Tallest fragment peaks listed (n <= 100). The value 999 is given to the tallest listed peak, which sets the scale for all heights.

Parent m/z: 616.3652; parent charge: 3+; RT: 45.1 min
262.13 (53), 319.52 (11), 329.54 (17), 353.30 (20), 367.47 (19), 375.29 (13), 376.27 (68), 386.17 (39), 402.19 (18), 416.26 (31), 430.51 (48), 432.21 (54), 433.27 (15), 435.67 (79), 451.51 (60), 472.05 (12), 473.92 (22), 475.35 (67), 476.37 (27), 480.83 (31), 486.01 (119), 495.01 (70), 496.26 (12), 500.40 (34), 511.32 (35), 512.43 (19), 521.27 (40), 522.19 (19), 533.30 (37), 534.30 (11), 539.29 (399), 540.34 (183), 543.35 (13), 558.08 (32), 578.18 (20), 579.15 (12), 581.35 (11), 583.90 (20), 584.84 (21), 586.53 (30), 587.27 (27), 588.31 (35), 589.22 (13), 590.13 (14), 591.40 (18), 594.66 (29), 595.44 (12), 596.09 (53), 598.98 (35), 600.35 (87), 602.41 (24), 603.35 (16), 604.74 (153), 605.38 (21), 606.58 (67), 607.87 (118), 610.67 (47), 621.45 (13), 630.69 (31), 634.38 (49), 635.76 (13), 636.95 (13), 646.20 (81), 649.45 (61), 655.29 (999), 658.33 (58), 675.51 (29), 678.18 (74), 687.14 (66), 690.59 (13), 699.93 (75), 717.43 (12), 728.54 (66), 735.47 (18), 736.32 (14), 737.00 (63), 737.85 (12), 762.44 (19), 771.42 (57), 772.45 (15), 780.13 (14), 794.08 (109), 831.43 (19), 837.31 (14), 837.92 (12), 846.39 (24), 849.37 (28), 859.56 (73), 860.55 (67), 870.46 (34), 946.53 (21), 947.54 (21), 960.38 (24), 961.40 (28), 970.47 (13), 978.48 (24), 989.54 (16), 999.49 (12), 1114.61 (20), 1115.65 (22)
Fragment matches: y1+ at 376.27 | y2+ at 475.35 | y3+ at 588.31 | y4+ at 675.51 | y6+ at 859.56 | y7+ at 946.53 | y7++ at 473.92 | y9++ at 558.08 | y10++ at 606.58 | y11++ at 655.29 | b3+ at 539.29 | b3-H2O+ at 521.27 | b8-H2O++ at 486.01 | a3+ at 511.32 | y11-H2O++ or y11-NH3++ at 646.20 | y2+ iso1 at 476.37 | b3-H2O+ iso1 at 522.19 | b3+ iso1 at 540.34 | y3+ iso1 at 589.22
Top candidate: [TMT6plex]-ATHPPPASPSSLVK[TMT6plex]
Match confidence: 0.99
Modified residues: a TMT 6/10/11-plex tag on the N-terminus and a TMT 6/10/11-plex tag on K14
Explained intensity: 46%
Protein match: Regulator of G-protein signaling 14 (RGS14, O43566)
Location: 471-484
Protein's organism: Homo sapiens
Observed mass: 1846.074 Da
Order taken from the database: A1-H3, P6-A7, P9-S10

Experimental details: Sample from Homo sapiens. Recorded for this sample: run type: fraction series; strain: Jurkat; material: cells; health: T-cell acute lymphoblastic leukemia cell line; time: 4 hours; tmt channels: vehicle (DMSO) x3, ALV1 1 µM, ALV2 1 µM; fraction: 2. Enzyme: trypsin. Which instrument and fragmentation? Orbitrap Fusion Lumos and CID. The fragment scans are low resolution (about ±0.5 m/z).